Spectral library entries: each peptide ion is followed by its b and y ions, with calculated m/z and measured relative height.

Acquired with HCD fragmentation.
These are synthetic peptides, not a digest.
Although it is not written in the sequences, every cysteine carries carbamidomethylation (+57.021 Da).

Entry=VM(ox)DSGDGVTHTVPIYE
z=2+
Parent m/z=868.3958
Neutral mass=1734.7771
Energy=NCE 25
Product m/z	Rel. Int.	Annotation
148.060	5	y1
247.111	21	b2
311.124	69	y2
362.138	11	b3
424.208	2	y3
449.170	7	b4
506.192	3	b5
521.261	100	y4
558.735	6	b11^2+
608.269	13	b12^2+
620.329	3	y5
621.218	4	b6
656.796	16	b13^2+
678.240	2	b7
713.338	22	b14^2+
745.344	6	y14^2+
777.308	2	b8
794.869	12	b15^2+
818.862	3	y15^2+
858.436	3	y7
878.356	1	b9
959.483	5	y8
1015.415	3	b10
1058.552	1	y9
1115.573	5	y10
1116.463	9	b11
1215.531	64	b12
1230.600	6	y11
1287.622	8	y12
1374.654	3	y13
1425.668	14	b14
1489.681	14	y14
1588.731	1	b15

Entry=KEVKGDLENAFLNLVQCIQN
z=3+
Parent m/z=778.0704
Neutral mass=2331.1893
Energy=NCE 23
Product m/z	Rel. Int.	Annotation
133.061	39	y1
261.119	42	y2
357.213	6	b3
374.203	9	y3
450.245	6	b8^2+
507.267	6	b9^2+
542.785	18	b10^2+
616.320	27	b11^2+
662.293	12	y5
672.862	30	b12^2+
729.883	24	b13^2+
761.361	9	y6
786.425	61	b14^2+
835.959	100	b15^2+
874.445	6	y7
899.989	70	b16^2+
980.004	70	b17^2+
988.488	12	y8
1036.546	94	b18^2+
1084.563	6	b10
1100.575	45	b19^2+
1101.572	24	y9

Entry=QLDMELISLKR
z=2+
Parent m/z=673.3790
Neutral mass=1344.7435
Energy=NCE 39
Product m/z	Rel. Int.	Annotation
175.119	100	y1
242.150	9	b2
303.214	5	y2
357.177	13	b3
416.298	4	y3
503.330	41	y4
616.414	30	y5
729.498	36	y6
858.541	20	y7
989.581	19	y8
1104.608	39	y9

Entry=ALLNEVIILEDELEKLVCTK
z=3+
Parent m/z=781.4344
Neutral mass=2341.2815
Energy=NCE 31
Product m/z	Rel. Int.	Annotation
147.113	19	y1
185.128	100	b2
248.160	19	y2
298.213	19	b3
408.191	55	y3
507.260	23	y4
541.298	13	b5
560.308	6	y9^2+
617.821	13	y10^2+
620.344	23	y5
640.366	6	b6
738.884	65	y12^2+
748.439	23	y6
795.426	71	y13^2+
851.968	74	y14^2+
877.481	19	y7
901.503	39	y15^2+
966.024	19	y16^2+
990.565	13	y8
1023.045	29	y17^2+
1079.587	23	y18^2+
1119.608	13	y9
1234.635	26	y10
1363.677	35	y11
1476.761	45	y12
1589.845	29	y13
1702.930	10	y14

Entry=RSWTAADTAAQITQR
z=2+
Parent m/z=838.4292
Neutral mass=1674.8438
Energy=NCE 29
Product m/z	Rel. Int.	Annotation
175.119	41	y1
244.140	6	b2
303.178	6	y2
404.225	6	y3
430.220	4	b3
445.212	4	b8^2+
480.730	7	b9^2+
516.249	8	b10^2+
517.309	5	y4
531.267	4	b4
580.278	4	b11^2+
602.305	5	b5
636.820	2	b12^2+
645.368	6	y5
673.342	8	b6
687.344	3	b13^2+
716.405	7	y6
787.442	7	y7
788.369	99	b7
888.490	100	y8
960.453	10	b9
1003.517	8	y9
1031.490	12	b10
1074.554	8	y10
1145.591	8	y11
1159.549	15	b11
1246.639	8	y12
1272.633	11	b12
1373.681	4	b13
1432.718	6	y13
1501.739	9	b14
1519.750	12	y14

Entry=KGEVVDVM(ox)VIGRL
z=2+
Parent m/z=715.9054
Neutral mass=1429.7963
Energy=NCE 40
Product m/z	Rel. Int.	Annotation
132.102	5	y1
186.124	50	b2
288.203	10	y2
315.166	100	b3
345.224	58	y3
414.235	93	b4
458.309	40	y4
513.303	38	b5
557.377	45	y5
628.330	40	b6
704.412	18	y6
727.398	15	b7
803.481	28	y7
874.434	8	b8
918.508	28	y8
1017.576	28	y9
1116.645	5	y10
1302.709	8	y12

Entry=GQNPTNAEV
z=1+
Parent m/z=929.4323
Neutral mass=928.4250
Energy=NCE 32
Product m/z	Rel. Int.	Annotation
186.087	63	b2
300.130	43	b3
498.231	31	b5
630.309	100	y6
683.311	33	b7
744.352	15	y7
812.353	12	b8

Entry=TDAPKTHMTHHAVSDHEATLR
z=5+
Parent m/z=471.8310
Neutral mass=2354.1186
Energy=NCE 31
Product m/z	Rel. Int.	Annotation
175.119	29	y1
217.082	72	b2
288.119	9	b3
288.203	9	y2
310.154	3	y8^3+
363.698	41	y6^2+
389.251	33	y3
412.542	47	y11^3+
421.212	9	y7^2+
458.229	15	y12^3+
460.288	100	y4
464.728	34	y8^2+
491.911	5	y13^3+
513.267	35	b5
535.591	10	y14^3+
543.919	4	b15^3+
549.781	61	y10^2+
581.278	23	y15^3+
589.330	77	y5
614.960	41	y16^3+
618.310	37	y11^2+
657.659	27	y17^3+
686.839	8	y12^2+
690.010	15	y18^3+
726.389	13	y6
737.363	8	y13^2+
802.884	8	y14^2+
815.376	5	b15^2+
841.416	5	y7
871.413	4	y15^2+
921.937	4	y16^2+
928.448	16	y8
1027.517	8	y9
1098.554	5	y10

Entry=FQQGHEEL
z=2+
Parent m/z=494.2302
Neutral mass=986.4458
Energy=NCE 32
Product m/z	Rel. Int.	Annotation
132.102	43	y1
261.145	4	y2
276.134	100	b2
299.640	7	b5^2+
364.162	12	b6^2+
390.187	5	y3
404.193	7	b3
420.696	9	y7^2+
428.683	7	b7^2+
461.214	2	b4
527.246	54	y4
584.267	48	y5
598.273	13	b5
712.326	53	y6
727.316	13	b6
840.385	10	y7
856.358	12	b7